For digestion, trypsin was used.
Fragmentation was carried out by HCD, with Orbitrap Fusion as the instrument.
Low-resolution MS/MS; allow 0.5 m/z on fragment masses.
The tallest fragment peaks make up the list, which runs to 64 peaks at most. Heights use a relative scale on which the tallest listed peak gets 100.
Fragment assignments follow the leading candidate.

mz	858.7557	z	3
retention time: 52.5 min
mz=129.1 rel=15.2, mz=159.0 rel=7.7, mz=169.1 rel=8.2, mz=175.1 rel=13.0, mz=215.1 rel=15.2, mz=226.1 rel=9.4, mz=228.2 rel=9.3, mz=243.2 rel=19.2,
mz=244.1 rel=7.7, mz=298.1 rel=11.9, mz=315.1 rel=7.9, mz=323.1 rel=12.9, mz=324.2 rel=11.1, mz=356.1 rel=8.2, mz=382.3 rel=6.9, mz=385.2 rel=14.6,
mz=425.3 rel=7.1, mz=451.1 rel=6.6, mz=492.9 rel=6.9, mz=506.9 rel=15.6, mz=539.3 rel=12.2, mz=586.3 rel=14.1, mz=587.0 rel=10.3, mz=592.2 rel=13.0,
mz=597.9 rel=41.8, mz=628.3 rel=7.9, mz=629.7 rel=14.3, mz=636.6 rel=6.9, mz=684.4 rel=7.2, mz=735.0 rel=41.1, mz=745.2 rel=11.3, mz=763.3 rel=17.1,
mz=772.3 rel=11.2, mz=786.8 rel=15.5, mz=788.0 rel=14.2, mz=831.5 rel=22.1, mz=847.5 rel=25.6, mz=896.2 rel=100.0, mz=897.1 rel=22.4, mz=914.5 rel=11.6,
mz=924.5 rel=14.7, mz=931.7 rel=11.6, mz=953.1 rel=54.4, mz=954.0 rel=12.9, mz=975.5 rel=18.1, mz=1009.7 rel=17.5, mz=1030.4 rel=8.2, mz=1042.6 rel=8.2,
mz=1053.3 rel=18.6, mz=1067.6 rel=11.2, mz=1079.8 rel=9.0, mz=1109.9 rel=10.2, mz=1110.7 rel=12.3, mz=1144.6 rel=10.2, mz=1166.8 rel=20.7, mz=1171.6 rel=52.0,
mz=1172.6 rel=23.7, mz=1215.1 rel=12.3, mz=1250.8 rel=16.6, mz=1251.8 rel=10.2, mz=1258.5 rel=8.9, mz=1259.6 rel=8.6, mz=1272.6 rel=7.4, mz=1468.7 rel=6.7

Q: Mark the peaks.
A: {"159.0": "y3++", "175.1": "y1", "215.1": "a2", "228.2": "y2-H2O", "243.2": "b2", "356.1": "b3", "539.3": "b5-H2O", "586.3": "y11++", "597.9": "y18+++", "684.4": "y6", "831.5": "y7 or y17++", "896.2": "y18++", "924.5": "y19++", "953.1": "y20++", "975.5": "y9", "1009.7": "y21++", "1053.3": "y22++", "1109.9": "y23++", "1144.6": "b12", "1166.8": "y24++", "1171.6": "y11", "1172.6": "y11 13C", "1272.6": "y12"}

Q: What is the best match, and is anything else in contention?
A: ELLNSLGGESSGGTTPVGSFHTEAAR
How sure: 0.99
Other contenders: n/a

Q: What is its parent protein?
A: Rho guanine nucleotide exchange factor 11 (Arhgef11, Q68FM7), residues 1478 to 1503.

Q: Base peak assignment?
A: The ion y18++ accounts for m/z 896.2: the last 18 residues (ESSGGTTPVGSFHTEAAR), charge 2+.

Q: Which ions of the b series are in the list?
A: b2, b3 and b12.

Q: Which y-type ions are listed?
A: y1, y3, y6, y9, y11, y12, y18, y19, y20, y21, y22, y23 and y24.